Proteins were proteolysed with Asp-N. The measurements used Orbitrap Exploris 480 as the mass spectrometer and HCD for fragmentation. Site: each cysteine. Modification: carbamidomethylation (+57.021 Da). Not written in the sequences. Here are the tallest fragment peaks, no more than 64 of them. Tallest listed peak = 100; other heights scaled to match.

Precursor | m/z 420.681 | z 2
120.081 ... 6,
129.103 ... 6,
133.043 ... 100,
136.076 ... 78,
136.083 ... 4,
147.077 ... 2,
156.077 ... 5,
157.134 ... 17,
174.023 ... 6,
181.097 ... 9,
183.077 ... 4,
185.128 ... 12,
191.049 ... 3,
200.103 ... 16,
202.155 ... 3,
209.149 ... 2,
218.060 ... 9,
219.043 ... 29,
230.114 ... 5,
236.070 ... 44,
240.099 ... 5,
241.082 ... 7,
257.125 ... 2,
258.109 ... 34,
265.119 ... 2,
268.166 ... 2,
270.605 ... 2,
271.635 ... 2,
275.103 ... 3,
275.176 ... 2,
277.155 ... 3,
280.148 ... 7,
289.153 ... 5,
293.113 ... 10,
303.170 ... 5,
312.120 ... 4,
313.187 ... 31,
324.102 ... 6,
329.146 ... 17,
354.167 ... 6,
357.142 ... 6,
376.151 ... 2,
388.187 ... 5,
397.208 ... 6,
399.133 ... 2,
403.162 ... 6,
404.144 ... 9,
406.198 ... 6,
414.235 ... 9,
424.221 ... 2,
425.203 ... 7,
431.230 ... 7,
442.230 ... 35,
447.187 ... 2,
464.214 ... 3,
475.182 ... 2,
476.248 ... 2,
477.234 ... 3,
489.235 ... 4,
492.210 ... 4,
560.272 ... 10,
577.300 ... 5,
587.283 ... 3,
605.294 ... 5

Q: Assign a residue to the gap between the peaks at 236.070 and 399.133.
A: The residue matching the gap of 163.063 is tyrosine (Y), residue mass 163.063.

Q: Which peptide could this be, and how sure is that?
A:
1) LAQEYCG (very likely, 95%)

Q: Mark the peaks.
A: 133.04 = imm C(cam); 136.08 = imm Y; 157.13 = a_2; 185.13 = b_2; 218.06 = y_2-18; 236.07 = y_2; 313.19 = b_3; 329.15 = internal AQE; 399.13 = y_3; 414.24 = a_4; 424.22 = b_4-18; 425.20 = b_4-17; 442.23 = b_4; 492.21 = internal AQEY; 577.30 = a_5; 587.28 = b_5-18; 605.29 = b_5